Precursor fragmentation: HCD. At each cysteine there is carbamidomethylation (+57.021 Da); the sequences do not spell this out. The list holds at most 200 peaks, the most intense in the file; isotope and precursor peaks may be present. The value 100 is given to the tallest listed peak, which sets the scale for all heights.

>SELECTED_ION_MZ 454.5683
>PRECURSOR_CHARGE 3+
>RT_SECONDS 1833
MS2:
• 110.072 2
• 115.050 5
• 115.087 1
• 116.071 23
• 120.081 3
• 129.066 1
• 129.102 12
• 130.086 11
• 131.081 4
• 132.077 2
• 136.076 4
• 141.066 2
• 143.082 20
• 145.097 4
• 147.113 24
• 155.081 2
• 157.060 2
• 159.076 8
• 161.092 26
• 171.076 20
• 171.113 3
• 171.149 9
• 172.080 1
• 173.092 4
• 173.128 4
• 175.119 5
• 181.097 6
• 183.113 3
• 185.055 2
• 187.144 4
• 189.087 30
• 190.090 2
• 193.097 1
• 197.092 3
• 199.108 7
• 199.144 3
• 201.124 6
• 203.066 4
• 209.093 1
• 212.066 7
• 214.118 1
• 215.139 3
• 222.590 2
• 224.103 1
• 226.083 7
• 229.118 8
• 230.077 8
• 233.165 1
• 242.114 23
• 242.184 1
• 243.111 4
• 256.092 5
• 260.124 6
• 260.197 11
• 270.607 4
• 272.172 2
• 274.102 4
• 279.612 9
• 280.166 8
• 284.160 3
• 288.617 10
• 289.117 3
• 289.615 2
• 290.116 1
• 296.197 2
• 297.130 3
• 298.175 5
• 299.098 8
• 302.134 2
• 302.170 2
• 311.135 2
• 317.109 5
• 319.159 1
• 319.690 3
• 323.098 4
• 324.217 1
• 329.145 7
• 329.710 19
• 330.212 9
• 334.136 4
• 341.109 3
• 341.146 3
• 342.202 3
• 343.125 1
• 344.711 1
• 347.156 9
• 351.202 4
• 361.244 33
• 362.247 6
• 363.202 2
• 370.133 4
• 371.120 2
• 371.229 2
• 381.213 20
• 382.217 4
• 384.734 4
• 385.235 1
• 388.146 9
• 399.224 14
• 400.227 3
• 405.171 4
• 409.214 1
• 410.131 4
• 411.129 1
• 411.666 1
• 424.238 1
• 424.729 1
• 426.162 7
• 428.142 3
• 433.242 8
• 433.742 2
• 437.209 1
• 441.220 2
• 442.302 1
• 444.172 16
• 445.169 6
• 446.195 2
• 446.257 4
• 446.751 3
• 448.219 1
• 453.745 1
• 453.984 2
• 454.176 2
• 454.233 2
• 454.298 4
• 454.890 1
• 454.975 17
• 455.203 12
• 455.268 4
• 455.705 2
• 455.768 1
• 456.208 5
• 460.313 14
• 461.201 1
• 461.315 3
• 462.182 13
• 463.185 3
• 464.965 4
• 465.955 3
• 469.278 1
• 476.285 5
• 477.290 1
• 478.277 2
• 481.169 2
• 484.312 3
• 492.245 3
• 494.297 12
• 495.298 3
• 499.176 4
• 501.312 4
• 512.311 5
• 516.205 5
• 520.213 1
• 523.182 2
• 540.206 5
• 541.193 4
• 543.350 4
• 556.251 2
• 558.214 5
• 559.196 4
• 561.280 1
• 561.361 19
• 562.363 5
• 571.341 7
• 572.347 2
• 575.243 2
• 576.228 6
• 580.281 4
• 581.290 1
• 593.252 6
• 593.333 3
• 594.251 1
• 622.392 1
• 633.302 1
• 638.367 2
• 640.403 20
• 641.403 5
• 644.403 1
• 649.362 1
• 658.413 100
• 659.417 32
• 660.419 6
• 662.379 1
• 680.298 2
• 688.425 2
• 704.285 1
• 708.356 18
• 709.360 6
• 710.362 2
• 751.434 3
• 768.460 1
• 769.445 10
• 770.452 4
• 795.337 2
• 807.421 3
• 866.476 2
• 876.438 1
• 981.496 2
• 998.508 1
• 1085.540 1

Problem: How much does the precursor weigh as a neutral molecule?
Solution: 1360.683 Da, from (m/z − 1.00728) × 3.

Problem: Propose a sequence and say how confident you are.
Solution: STASDNQPTVTIK
Match probability: 99%
Alternative assignments: none close

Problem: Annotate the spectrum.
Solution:
* 129.102 = y1-18
* 130.086 = y1-17
* 131.081 = internal-AS-28
* 141.066 = internal-AS-18
* 145.097 = internal-TA-28
* 147.113 = y1
* 155.081 = internal-TA-18
* 159.076 = internal-AS
* 161.092 = a2
* 171.076 = b2-18
* 171.113 = internal-PT-28
* 172.080 = b2-18 M+1
* 173.092 = internal-TA
* 173.128 = internal-TV-28
* 181.097 = internal-PT-18
* 183.113 = internal-TV-18
* 185.055 = internal-SD-18
* 187.144 = internal-TI-28
* 189.087 = b2
* 190.090 = b2 M+1
* 199.108 = internal-PT
* 201.124 = internal-TV
* 203.066 = internal-SD
* 215.139 = internal-TI
* 230.077 = internal-DN
* 242.114 = b3-18
* 242.184 = y2-18
* 243.111 = internal-NQ
* 256.092 = internal-ASD-18
* 260.124 = b3
* 260.197 = y2
* 274.102 = internal-ASD
* 280.166 = internal-PTV-18
* 284.160 = internal-TVT-18
* 298.175 = internal-PTV
* 299.098 = internal-SDN-18
* 302.170 = internal-TVT
* 317.109 = internal-SDN
* 319.159 = a4
* 329.145 = b4-18
* 329.710 = y6^2
* 330.212 = y6^2 M+1
* 347.156 = b4
* 361.244 = y3
* 362.247 = y3 M+1
* 384.734 = y7-18^2
* 385.235 = y7-18^2 M+1
* 388.146 = internal-ASDN
* 399.224 = internal-PTVT
* 400.227 = internal-PTVT M+1
* 442.302 = y4-18
* 444.172 = b5-18
* 445.169 = internal-SDNQ
* 460.313 = y4
* 461.315 = y4 M+1
* 462.182 = b5
* 463.185 = b5 M+1
* 512.311 = internal-PTVTI
* 543.350 = y5-18
* 558.214 = b6-18
* 559.196 = b6-17
* 561.361 = y5
* 562.363 = y5 M+1
* 576.228 = b6
* 640.403 = y6-18
* 641.403 = y6-18 M+1
* 658.413 = y6
* 659.417 = y6 M+1
* 660.419 = y6 M+2
* 704.285 = b7
* 768.460 = y7-18
* 769.445 = y7-17
* 770.452 = y7-17 M+1
* 998.508 = y9-17
* 1085.540 = y10-17

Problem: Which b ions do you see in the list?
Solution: b2, b3, b4, b5, b6 and b7.

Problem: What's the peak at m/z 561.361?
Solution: The ion y5 accounts for m/z 561.361: the last 5 residues (TVTIK), charge 1+.